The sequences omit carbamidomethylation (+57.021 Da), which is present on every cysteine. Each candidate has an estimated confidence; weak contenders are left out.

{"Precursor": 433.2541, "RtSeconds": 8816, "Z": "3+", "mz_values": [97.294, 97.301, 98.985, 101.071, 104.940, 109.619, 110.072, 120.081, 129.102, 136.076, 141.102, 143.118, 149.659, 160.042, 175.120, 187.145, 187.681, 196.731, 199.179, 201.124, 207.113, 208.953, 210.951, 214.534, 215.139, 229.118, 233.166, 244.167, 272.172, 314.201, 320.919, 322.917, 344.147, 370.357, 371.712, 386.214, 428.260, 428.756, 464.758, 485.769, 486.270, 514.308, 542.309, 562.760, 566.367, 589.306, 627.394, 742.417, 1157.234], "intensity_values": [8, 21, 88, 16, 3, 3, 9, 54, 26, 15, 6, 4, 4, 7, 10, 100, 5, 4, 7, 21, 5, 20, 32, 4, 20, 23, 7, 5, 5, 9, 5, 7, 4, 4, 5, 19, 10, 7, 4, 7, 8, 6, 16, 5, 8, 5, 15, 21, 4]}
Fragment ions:
ion	m/z
b6	742.417
immonium Q	101.071
y1	175.120
y2	272.172
b6^2	371.712
Putative IDs:
  KEGIKWQRPR | 90%
PTMs: none
Chemical formula: C58H96N20O14
Calculated monoisotopic mass: 1296.7415 Da
Intensity explained: 8%
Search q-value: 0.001
Observed mass: 1296.740 Da
Order not fixed by the main ion series: K1-W6, Q7-R8

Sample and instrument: Digestion was done with trypsin. The instrument in this experiment was Q Exactive.